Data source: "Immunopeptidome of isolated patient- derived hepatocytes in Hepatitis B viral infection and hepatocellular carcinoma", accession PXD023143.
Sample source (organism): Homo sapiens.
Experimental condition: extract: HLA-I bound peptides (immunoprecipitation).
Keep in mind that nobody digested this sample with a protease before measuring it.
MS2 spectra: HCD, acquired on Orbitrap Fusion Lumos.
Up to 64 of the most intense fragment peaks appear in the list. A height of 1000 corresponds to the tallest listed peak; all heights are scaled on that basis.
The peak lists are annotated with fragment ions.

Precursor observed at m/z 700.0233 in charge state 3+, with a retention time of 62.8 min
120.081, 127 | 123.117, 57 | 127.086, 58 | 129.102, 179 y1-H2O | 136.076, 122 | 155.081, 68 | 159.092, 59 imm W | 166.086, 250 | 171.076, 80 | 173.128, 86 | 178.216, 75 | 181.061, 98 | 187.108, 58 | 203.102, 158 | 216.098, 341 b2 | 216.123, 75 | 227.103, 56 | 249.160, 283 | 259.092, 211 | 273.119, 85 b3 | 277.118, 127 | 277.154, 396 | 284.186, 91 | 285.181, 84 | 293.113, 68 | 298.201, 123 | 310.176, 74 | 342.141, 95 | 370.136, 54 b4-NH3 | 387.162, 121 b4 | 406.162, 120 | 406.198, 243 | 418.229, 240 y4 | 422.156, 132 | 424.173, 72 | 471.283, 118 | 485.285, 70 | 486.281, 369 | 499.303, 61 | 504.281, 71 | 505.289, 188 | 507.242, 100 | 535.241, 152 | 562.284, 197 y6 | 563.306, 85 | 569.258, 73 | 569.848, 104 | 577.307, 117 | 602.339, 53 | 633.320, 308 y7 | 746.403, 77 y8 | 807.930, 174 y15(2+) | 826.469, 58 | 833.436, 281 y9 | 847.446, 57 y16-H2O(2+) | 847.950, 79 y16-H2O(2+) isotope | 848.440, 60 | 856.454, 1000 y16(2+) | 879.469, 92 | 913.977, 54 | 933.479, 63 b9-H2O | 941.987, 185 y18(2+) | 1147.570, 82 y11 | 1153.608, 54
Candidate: SQGNPPLKEWQSLAGSPSSK
Confidence in the match: very high
Mods: none | Calculated monoisotopic mass: 2097.0491 Da | Mass error: -0.5 ppm | Share of listed intensity explained: 40% | Bond coverage: 10 of 19 | Protein: Peroxisomal bifunctional enzyme (EHHADH, Q08426) | Residues: 703-722 | Taxon: Homo sapiens